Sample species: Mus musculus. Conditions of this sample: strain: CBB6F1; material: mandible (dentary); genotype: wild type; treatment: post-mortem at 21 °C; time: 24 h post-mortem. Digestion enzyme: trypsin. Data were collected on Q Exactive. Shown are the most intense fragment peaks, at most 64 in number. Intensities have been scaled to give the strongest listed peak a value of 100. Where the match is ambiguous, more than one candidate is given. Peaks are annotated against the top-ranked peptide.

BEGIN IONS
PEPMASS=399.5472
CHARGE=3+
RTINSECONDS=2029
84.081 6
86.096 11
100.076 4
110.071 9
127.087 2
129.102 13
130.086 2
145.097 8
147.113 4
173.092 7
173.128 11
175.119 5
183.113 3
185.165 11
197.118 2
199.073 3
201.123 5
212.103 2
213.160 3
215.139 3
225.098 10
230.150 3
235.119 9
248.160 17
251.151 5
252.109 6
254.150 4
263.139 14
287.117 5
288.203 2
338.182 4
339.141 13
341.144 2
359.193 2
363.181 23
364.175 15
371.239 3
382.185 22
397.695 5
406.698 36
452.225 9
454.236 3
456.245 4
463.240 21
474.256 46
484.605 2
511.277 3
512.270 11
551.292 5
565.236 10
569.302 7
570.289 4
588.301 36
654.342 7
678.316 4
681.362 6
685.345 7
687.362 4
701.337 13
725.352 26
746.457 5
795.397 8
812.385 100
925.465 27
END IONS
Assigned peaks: 84.081: imm K-NH3; 86.096: imm L/I; 110.071: imm H; 129.102: y_1-H2O; 130.086: y_1-NH3; 145.097: a_2; 147.113: y_1; 173.092: b_2; 173.128: int TV-CO; 183.113: int TV-H2O; 185.165: int VI-CO; 201.123: int TV; 212.103: int NP; 213.160: int VI; 225.098: int SH; 230.150: y_2-H2O; 248.160: y_2; 252.109: int HN; 254.150: b_3-H2O; 338.182: int ISH; 339.141: int SHN; 341.144: int NPE; 359.193: y_3-H2O; 363.181: y_6++; 397.695: y_7-H2O++; 406.698: y_7++; 452.225: int ISHN; 454.236: y_8-H2O++; 456.245: y_4-H2O; 463.240: y_8++; 474.256: y_4; 570.289: y_5-H2O; 588.301: y_5; 725.352: y_6; 812.385: y_7; 925.465: y_8
Plausible peptides: {"ATVISHNPETK": "very high, 99%"}
PTMs: none | Monoisotopic mass: 1195.6197 Da | Mass error: +0.1 ppm | Explained intensity: 72% | Bonds covered: 8 of 10 | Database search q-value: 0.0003 | Observed mass: 1195.620 Da | Residues whose order the peaks leave open: A1-T2, P8-E9